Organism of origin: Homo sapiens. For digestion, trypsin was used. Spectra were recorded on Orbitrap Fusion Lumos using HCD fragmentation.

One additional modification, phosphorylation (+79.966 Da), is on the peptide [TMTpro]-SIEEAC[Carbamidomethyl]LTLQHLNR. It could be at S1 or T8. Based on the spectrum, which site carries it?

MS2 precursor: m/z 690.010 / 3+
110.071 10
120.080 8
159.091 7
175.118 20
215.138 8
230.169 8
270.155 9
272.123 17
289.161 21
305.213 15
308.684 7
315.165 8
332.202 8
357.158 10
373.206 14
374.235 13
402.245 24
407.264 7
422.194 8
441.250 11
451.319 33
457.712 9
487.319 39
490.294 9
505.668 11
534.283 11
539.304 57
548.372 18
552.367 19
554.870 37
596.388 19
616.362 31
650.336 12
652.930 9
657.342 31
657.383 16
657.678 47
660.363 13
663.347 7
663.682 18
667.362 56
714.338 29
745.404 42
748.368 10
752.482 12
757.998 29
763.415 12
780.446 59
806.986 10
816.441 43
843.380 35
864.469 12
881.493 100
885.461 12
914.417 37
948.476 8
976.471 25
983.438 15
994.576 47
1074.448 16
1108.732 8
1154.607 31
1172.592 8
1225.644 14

The observation of y7 at 881.493, b5 at 914.417 and y8 at 994.576 is consistent with S1 and inconsistent with T8. The residue carrying it is S1: [TMTpro]-S[Phospho]IEEAC[Carbamidomethyl]LTLQHLNR.

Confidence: near certain
Annotation: 881.493 [y7], 780.446 [y6], 539.304 [y4], 667.362 [y5], 994.576 [y8], 816.441 [b5-H3PO4], 745.404 [b4-H3PO4], 487.319 [b2-H3PO4], 914.417 [b5], 843.380 [b4], 616.362 [b3-H3PO4], 1154.607 [y9], 714.338 [b3], 976.471 [b6-H3PO4], 402.245 [y3], 289.161 [y2], 175.118 [y1], 1074.448 [b6], 305.213 [whole tag], 1225.644 [y10], 650.336 [y5-NH3], 864.469 [y7-NH3], 763.415 [y6-NH3], 441.250 [y7++], 110.071 [imm H], 270.155 [y4++], 215.138 [int. LT]